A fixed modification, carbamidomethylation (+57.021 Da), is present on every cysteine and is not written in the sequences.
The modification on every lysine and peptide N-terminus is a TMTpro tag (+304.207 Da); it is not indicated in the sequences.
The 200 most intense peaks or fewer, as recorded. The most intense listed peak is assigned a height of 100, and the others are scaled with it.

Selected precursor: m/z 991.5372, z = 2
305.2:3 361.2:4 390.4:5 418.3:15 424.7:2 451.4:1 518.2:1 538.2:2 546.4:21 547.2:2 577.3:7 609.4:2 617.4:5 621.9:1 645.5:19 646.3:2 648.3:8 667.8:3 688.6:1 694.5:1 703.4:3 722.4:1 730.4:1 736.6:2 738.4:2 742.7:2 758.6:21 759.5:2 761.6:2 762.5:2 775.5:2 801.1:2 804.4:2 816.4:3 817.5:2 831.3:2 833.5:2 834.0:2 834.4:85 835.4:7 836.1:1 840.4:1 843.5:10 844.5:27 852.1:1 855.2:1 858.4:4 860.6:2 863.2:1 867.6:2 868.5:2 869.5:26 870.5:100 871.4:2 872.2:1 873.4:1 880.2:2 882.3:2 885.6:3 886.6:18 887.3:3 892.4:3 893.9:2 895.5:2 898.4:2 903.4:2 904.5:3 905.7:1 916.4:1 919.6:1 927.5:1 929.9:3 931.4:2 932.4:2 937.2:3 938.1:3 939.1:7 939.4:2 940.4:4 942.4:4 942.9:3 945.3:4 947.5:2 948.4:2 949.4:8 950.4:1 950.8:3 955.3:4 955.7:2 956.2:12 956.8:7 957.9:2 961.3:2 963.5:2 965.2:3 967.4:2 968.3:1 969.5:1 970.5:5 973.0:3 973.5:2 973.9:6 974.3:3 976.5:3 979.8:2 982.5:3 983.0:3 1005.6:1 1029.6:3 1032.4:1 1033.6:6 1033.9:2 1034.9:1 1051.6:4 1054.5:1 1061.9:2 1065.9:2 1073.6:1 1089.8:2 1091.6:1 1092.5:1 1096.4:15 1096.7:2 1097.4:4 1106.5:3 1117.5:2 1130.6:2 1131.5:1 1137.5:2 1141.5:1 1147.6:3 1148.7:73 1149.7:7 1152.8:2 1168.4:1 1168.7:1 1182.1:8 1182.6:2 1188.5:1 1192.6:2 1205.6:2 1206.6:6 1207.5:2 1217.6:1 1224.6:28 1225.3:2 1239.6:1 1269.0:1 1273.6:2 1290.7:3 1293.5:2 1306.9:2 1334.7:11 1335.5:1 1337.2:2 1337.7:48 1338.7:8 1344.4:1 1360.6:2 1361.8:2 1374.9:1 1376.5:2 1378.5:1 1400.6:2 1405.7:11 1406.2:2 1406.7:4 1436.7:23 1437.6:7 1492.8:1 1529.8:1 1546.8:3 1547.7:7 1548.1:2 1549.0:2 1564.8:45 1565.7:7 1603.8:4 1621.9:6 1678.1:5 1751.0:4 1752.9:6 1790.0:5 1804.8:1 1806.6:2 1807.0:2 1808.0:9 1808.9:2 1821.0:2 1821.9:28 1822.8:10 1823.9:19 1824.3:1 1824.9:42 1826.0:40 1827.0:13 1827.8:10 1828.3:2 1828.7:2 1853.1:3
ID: LQVLQFDWASESVR
Match probability: 0.99
PTMs: only the fixed ones | Chemical formula: C84[13C]7H141N21[15N]2O26 | Calculated monoisotopic mass: 1981.0594 Da | Precursor mass error: +0.2 ppm | Backbone bonds with an ion: 11 of 13 | Neutral mass: 1981.060 Da
Fragment annotation:
ion	m/z
y7	834.4
b7	1148.7
y11	1337.7
y13	1564.8
y10	1224.6
b5-NH3	869.5
y12	1436.7
b4	758.6
b2	546.4
b3	645.5
b5	886.6
b1	418.3
y9	1096.4
b9	1405.7
b8	1334.7
b13	1808.0
y6	648.3
y11 isotope	1338.7
y8	949.4
y5	577.3
b7 isotope	1149.7
y13-NH3	1547.7
y7 isotope	835.4
y13 isotope	1565.7
y12 isotope	1437.6
b6	1033.6
y10-H2O	1206.6
b11	1621.9
a3	617.4
a1	390.4
b13-H2O	1790.0
y3	361.2
b11-H2O	1603.8
y7-H2O	816.4
y13-H2O	1546.8
b2 isotope	547.2
b4 isotope	759.5
y8-H2O	931.4
b3 isotope	646.3
b13 isotope	1808.9
b8 isotope	1335.5
y8 isotope	950.4

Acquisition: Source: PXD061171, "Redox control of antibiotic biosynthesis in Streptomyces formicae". Species sampled: Streptomyces formicae. Conditions of this sample: material: whole-cell biomass; medium: SFM agar; time: 5 days growth. Digestion enzyme: trypsin. Fragment spectra were generated by CID and measured on Orbitrap Eclipse. MS2 resolution: low (0.5 m/z tolerance).